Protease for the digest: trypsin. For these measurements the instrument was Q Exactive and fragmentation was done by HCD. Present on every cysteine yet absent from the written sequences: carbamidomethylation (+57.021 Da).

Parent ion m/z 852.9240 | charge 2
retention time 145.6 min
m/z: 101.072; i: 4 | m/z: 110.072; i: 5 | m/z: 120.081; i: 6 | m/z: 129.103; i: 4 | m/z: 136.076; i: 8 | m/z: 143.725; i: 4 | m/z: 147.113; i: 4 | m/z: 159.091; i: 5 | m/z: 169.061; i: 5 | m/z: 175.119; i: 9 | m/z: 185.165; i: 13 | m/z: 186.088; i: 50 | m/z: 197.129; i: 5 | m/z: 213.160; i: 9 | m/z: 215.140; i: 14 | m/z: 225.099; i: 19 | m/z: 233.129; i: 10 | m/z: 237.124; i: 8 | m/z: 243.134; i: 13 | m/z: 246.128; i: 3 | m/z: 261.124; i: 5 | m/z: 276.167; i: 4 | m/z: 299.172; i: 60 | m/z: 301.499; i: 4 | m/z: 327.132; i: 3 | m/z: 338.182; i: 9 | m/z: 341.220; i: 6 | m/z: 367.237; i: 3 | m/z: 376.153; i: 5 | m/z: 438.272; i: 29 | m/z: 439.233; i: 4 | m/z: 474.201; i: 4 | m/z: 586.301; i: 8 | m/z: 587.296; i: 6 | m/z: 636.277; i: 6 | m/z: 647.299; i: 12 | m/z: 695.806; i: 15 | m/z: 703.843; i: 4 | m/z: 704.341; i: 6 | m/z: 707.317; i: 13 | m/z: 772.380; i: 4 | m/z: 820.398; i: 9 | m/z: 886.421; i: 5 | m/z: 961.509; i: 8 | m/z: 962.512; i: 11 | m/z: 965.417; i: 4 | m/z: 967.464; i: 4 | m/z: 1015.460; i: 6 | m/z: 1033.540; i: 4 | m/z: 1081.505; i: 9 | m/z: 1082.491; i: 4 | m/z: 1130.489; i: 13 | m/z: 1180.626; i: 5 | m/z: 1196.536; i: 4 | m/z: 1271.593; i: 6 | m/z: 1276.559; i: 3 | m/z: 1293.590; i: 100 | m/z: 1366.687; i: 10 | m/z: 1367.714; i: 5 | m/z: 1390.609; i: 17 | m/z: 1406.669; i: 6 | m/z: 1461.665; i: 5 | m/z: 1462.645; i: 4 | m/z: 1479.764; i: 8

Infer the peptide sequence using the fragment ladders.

The precursor has m/z 852.9240 and charge 2+, which gives a neutral mass of 1703.833 Da.

y ions read from the C-terminal end; the starting point is water plus a proton (19.018):
y1 175.119: +156.101 = R
y? 636.277: +461.158 = an open gap
y? 707.317: +71.040 = A
y? 820.398: +113.081 = L/I
y? 967.464: +147.066 = F
y? 1081.505: +114.041 = N
y? 1196.536: +115.031 = D
y? 1293.590: +97.054 = P
y? 1406.669: +113.079 = L/I
How far from the last y ion to MH+? 298.17 = an open gap

b ions in order from the N-terminus, measured from a proton (1.007):
b2 186.088: +185.081 = a gap, perhaps A + N, or G + Q
b3 299.172: +113.084 = L/I

From these steps alone: <gap 185.081>LLPDNFLA<gap 461.158>R. L stands for leucine or isoleucine, which have the same mass.

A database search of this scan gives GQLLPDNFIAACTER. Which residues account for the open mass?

- GQ: calculated 185.080, observed 185.081
- AC[Carbamidomethyl]TE: calculated 461.158, observed 461.158
The whole peptide comes to 1703.830 Da, against 1703.833 measured.

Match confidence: 99%
What each peak is:
| m/z | ion |
|---|---|
| 175.12 | y1 |
| 636.28 | y5 |
| 707.32 | y6 |
| 820.40 | y7 |
| 967.46 | y8 |
| 1081.51 | y9 |
| 1196.54 | y10 |
| 1293.59 | y11 |
| 647.30 | y11++ |
| 1406.67 | y12 |
| 703.84 | y12++ |
| 186.09 | b2 |
| 299.17 | b3 |
| 1276.56 | y11-NH3 |
| 169.06 | b2-NH3 |
| 327.13 | int PDN |
| 474.20 | int PDNF |
| 101.07 | imm Q |
| 120.08 | imm F |
| 704.34 | y12++ isotope |